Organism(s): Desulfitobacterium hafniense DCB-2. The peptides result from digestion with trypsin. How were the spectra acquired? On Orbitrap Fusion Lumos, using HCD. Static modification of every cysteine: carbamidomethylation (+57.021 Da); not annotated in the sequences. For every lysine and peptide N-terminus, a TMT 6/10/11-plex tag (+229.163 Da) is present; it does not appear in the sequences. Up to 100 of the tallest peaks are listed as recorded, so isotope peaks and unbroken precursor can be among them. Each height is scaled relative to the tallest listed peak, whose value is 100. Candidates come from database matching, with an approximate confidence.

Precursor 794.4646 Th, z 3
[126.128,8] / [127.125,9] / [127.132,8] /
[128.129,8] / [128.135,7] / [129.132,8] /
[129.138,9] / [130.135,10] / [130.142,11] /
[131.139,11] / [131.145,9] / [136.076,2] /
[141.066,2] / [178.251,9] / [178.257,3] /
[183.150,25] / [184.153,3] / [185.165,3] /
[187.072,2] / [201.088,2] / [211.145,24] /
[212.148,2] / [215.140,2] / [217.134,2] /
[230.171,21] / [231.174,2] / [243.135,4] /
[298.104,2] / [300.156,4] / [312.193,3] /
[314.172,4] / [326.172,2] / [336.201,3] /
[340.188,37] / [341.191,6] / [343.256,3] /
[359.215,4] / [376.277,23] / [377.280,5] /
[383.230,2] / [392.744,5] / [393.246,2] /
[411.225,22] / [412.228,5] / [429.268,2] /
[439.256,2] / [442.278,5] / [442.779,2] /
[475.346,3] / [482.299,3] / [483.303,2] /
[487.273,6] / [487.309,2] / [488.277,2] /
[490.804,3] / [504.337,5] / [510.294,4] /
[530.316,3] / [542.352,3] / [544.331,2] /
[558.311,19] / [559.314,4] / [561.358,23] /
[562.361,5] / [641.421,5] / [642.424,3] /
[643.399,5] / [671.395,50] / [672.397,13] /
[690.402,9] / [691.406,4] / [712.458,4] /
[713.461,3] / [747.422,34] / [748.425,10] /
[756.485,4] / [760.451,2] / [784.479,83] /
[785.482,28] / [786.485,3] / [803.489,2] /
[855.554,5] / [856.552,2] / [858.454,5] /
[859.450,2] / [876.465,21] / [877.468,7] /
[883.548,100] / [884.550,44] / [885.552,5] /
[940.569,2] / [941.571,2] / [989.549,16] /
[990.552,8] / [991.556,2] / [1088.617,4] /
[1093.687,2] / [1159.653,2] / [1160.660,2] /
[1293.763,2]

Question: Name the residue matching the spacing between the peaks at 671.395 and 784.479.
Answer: Taking the difference yields 113.084, in agreement with leucine or isoleucine (L/I), residue mass 113.084.

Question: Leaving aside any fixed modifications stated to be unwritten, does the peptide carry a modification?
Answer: The answer is no.

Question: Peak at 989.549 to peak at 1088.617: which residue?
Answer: The match is valine (V): gap 99.068, residue mass 99.068.

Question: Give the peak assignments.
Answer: 376.277 is y1 +K | 504.337 is y2 +Q | 561.358 is y3 +G | 690.402 is y4 +E | 747.422 is y5 +G | 876.465 is y6 +E | 989.549 is y7 +I | 1088.617 is y8 +V | 1159.653 is y9 +A | 359.215 is b1 +E | 487.273 is b2 +Q | 558.311 is b3 +A | 671.395 is b4 +L | 784.479 is b5 +L | 883.548 is b6 +V | 1093.687 is b8 +PL | 1293.763 is b10 +EA | 487.309 is y2-NH3 | 544.331 is y3-NH3 | 858.454 is y6-H2O | 530.316 is a3 | 643.399 is a4 | 756.485 is a5 | 855.554 is a6 | 183.150 is int(PL-CO) | 187.072 is int(EG) | 201.088 is int(EA) | 211.145 is int(PL) | 215.140 is int(LE-CO) | 243.135 is int(LE) | 300.156 is int(EAV) | 314.172 is int(LEA) | 340.188 is int(PLE) | 411.225 is int(PLEA) | 439.256 is int(VPLE) | 510.294 is int(PLEAV) | 230.171 is intact tag | 126.128 is reporter ion | 127.125 is reporter ion | 127.132 is reporter ion | 128.129 is reporter ion | 128.135 is reporter ion | 129.132 is reporter ion | 129.138 is reporter ion | 130.135 is reporter ion | 130.142 is reporter ion | 131.139 is reporter ion | 131.145 is reporter ion | 184.153 is int(PL-CO) isotope | 212.148 is int(PL) isotope | 231.174 is intact tag isotope | 341.191 is int(PLE) isotope | 377.280 is y1 isotope | 412.228 is int(PLEA) isotope | 488.277 is b2 isotope | 559.314 is b3 isotope | 562.361 is y3 isotope | 672.397 is b4 isotope | 691.406 is y4 isotope | 748.425 is y5 isotope | 785.482 is b5 isotope | 786.485 is b5 2nd isotope | 856.552 is a6 isotope | 859.450 is y6-H2O isotope | 877.468 is y6 isotope | 884.550 is b6 isotope | 885.552 is b6 2nd isotope | 990.552 is y7 isotope | 991.556 is y7 2nd isotope | 1160.660 is y9 isotope

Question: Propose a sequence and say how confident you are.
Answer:
1. EQALLVPLEAVIEGEGQK	high, 99%

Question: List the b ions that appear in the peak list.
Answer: b1, b2, b3, b4, b5, b6, b8 and b10.